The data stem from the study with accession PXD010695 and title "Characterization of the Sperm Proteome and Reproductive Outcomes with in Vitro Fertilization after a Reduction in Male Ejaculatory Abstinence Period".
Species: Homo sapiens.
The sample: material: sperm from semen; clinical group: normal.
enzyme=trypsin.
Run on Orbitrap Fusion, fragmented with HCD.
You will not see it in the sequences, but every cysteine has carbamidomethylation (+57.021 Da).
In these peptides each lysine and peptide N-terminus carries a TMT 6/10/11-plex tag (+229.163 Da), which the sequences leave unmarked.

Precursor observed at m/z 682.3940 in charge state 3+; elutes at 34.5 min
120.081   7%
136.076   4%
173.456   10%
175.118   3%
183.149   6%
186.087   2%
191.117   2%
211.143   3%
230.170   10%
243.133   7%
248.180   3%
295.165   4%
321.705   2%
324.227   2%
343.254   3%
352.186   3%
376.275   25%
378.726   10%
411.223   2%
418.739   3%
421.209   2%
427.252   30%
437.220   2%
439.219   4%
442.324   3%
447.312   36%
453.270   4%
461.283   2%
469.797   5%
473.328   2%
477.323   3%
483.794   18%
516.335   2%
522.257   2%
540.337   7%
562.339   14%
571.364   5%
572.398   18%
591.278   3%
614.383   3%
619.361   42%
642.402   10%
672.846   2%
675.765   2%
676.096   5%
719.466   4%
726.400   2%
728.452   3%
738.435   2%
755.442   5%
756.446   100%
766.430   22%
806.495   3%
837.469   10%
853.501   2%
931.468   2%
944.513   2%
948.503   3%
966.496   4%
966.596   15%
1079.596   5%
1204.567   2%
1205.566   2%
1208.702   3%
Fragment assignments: 376.275 is y1, 447.312 is y2, 562.339 is y3, 619.361 is y4, 766.430 is y5, 837.469 is y6, 1079.596 is y8, 343.254 is b1, 442.324 is b2, 571.364 is b3, 642.402 is b4, 756.446 is b5, 853.501 is b6, 1208.702 is b9, 948.503 is y7-H2O, 738.435 is b5-H2O, 728.452 is a5, 183.149 is int. PL-CO, 186.087 is int. AN, 211.143 is int. PL, 243.133 is int. LE, 324.227 is int. PLL, 427.252 is int. LLEA, 453.270 is int. PLLE, 120.081 is immonium F, 230.170 is tag ion
Sequence: IVEANPLLEAFGN(+0.98)AK
Match confidence: 99%
Lower-ranked matches: nothing close
Mods: deamidation on N13 | Molecular formula: C88[13C]8H155N19[15N]2O27 | Precursor error: -0.4 ppm | Matched intensity: 69% | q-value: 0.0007 | Protein match: Unconventional myosin-VI (MYO6, Q9UM54) | Residues: 182-196 | Protein's organism: Homo sapiens | Residues whose order the peaks leave open: L8-E9